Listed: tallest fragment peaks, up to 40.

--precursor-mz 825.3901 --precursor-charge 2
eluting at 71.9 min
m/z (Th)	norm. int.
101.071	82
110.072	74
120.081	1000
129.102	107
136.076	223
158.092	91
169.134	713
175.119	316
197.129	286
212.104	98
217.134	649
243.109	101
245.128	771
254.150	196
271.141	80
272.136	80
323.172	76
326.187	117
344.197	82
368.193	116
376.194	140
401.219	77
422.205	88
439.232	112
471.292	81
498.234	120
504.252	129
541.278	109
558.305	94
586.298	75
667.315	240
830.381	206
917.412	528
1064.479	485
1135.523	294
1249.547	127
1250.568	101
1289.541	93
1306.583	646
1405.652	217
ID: FPVGNAFSYYQSNR - confident, 99%
PTMs: none | Elemental formula: C76H104N20O22 | Calculated mass: 1648.7634 Da | Precursor error: +1.4 ppm | Protein match: Endoplasmic reticulum transmembrane helix translocase (ATP13A1, Q9HD20) | Residues: 194-207 | Taxon: Homo sapiens | Observed mass: 1648.766 Da | Stretches of unproven order: F1-P2, S12-N13
Peak identities: immonium F = 120.08, b2 = 245.13, internal PV-CO = 169.13, a2 = 217.13, y11 = 1306.58, y7 = 917.41, y8 = 1064.48, y1 = 175.12, y9 = 1135.52, internal PV = 197.13, y5 = 667.32, immonium Y = 136.08, y12 = 1405.65, y6 = 830.38, internal PVG = 254.15, y3 = 376.19, y4 = 504.25, b5-NH3 = 498.23, b3-H2O = 326.19, internal PVGN = 368.19, internal PVGNA = 439.23, internal GNA = 243.11, a6 = 558.31, y1-NH3 = 158.09, immonium Q = 101.07, b3 = 344.20, internal VGN = 271.14, y2-NH3 = 272.14, b4 = 401.22, b6 = 586.30

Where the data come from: The sample was prepared from Homo sapiens. Method used for fragmentation: HCD.